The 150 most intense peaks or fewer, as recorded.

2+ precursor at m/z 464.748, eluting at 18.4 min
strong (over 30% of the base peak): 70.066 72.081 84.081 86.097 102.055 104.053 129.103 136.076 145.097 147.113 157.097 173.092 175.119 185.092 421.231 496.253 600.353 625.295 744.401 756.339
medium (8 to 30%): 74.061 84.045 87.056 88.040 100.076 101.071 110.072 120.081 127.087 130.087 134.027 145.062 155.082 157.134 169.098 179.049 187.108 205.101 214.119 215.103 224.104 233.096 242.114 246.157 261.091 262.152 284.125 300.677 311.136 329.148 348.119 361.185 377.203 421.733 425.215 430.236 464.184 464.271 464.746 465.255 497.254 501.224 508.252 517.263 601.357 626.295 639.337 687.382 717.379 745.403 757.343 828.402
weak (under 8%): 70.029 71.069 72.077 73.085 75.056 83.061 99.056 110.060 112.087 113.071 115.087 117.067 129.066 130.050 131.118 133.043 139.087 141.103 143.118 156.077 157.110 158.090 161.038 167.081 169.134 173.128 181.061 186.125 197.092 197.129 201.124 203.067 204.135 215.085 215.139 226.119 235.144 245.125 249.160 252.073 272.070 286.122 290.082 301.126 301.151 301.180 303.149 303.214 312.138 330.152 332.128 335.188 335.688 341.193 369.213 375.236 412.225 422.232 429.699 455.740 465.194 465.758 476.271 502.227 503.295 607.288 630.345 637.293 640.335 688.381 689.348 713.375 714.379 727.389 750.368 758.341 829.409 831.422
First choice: SPGSPQLSR (secure, 99%)
Protein match: Synapsin-3 (Syn3, Q8JZP2)
Protein's organism: Mus musculus
Precursor neutral mass: 927.481 Da
Assigned peaks: {"86.10": "imm(L/I)", "70.07": "imm(P)", "157.10": "a2", "600.35": "y5", "744.40": "y7", "421.23": "y8 2+", "175.12": "y1", "185.09": "b2", "84.05": "imm(Q-NH3)", "421.73": "y8 2+ M+1", "242.11": "b3", "745.40": "y7 M+1", "262.15": "y2", "300.68": "y5 2+", "601.36": "y5 M+1", "329.15": "b4", "464.75": "precursor 2+", "224.10": "b3-H2O", "687.38": "y6", "214.12": "a3", "311.14": "b4-H2O", "101.07": "imm(Q)", "335.19": "y6-H2O 2+", "112.09": "imm(R-NH3)", "158.09": "y1-NH3", "245.13": "y2-NH3", "412.23": "y8-H2O 2+", "375.24": "y3", "503.30": "y4", "301.15": "a4", "422.23": "y8 2+ M+2", "688.38": "y6 M+1", "335.69": "y6-H2O 2+ M+1", "455.74": "precursor-H2O 2+", "157.11": "y1-H2O", "71.07": "imm(P) M+1", "167.08": "b2-H2O", "301.18": "y5 2+ M+1", "330.15": "b4 M+1", "312.14": "b4-H2O M+1"}
Probable co-eluting peptide: ATMEAYSR (2+), giving b2 173.09, y3 425.22, y4 496.25, y5 625.30, y6 756.34

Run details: organism=Mus musculus. Conditions of this sample: material: brain tryptic digest; dose: 100 ng peptide injected. enzyme=trypsin. Precursors were fragmented using HCD; instrument: Q Exactive.